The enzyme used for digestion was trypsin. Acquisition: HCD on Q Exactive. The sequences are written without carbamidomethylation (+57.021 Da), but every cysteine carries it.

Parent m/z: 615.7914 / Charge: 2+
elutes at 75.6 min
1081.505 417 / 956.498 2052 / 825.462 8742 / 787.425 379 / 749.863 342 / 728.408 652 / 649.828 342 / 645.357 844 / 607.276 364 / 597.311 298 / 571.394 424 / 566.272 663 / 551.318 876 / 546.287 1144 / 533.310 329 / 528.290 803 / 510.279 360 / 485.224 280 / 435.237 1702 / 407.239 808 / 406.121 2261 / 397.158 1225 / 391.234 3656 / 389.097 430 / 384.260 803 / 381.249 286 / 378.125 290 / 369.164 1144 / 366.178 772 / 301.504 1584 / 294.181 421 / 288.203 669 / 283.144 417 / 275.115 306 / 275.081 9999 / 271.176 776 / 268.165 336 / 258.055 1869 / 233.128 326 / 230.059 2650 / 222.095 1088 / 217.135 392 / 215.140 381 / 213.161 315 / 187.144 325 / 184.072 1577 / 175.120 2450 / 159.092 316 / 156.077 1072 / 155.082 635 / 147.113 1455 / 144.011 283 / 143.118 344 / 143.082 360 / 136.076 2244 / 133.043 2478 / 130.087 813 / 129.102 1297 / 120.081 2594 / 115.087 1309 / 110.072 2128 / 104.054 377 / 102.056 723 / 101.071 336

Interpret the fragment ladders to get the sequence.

Precursor m/z 615.7914 at 2+ works out to 1229.568 Da neutral mass.

y ladder, read from the C-terminal end, beginning with water plus a proton (19.018):
y1 147.113: +128.095 = K
y2 294.181: +147.068 = F
y3 391.234: +97.053 = P
y4 528.290: +137.056 = H
y6 728.408: +200.118 = perhaps L/I + S, or T + V (order unknown)
y7 825.462: +97.054 = P
y8 956.498: +131.036 = M
Beyond the last y ion, up to the whole peptide (MH+): 274.08 = perhaps C(+57.02) + N (order unknown)

For the b series, read from the N-terminus and start from a proton (1.007):
b2 275.081: +274.074 = perhaps C(+57.02) + N (order unknown)
b3 406.121: +131.040 = M

What the steps support is <gap 274.074>MP<gap 200.118>HPFK; they leave the rest open.

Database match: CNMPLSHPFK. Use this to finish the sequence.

Gap 274.074 -> C[Carbamidomethyl]N (274.074)
Gap 200.118 -> LS (200.116)
The peptide's calculated mass is 1229.569 Da.

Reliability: near certain, 99%
Interpreted peaks:
147.11,y1 +K
294.18,y2 +F
391.23,y3 +P
528.29,y4 +H
728.41,y6 +LS
825.46,y7 +P
956.50,y8 +M
275.08,b2 +CN
406.12,b3 +M
129.10,y1-H2O
130.09,y1-NH3
510.28,y4-H2O
597.31,y5-H2O
258.06,b2-NH3
389.10,b3-NH3
133.04,a1
378.13,a3
607.28,prec-NH3++
435.24,internal PLSH
104.05,imm. M
110.07,imm. H
120.08,imm. F